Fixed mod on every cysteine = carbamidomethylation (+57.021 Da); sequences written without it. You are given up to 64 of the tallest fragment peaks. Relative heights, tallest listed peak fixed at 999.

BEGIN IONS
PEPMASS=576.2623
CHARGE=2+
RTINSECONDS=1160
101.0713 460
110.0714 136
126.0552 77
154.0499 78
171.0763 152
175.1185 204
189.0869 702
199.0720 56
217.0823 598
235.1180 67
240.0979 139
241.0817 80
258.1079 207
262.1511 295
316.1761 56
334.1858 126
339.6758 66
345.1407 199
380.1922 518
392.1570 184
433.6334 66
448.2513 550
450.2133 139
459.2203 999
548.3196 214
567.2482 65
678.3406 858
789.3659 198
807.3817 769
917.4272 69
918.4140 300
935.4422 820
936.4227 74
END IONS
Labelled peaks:
y1 175.1185
y2 262.1511
y4 448.2513
y6 678.3406
y6^2 339.6758
y7 807.3817
y8 935.4422
b2 217.0823
b3 345.1407
y7-H2O 789.3659
y8-H2O 917.4272
y8-NH3 918.4140
y8-H2O^2 459.2203
b2-H2O 199.0720
a2 189.0869
internal EQ-H2O 240.0979
internal EQ 258.1079
Imm-Q 101.0713
Leading candidate: SEQETESVSR
Match confidence: 0.99
Chemical formula: C44H74N14O22; Mass error: -0.1 ppm; Cleavages seen: 6 of 9; Neutral mass: 1150.510 Da

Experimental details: Material from Toxoplasma gondii RH was analysed. The sample: strain: RH Δku80 TATi; material: tachyzoites; treatment: biotin; dose: 150 µM; time: 24 h; medium: ED1 medium in human foreskin fibroblasts; extract: streptavidin pulldown. Digested with trypsin. MS used: Q Exactive.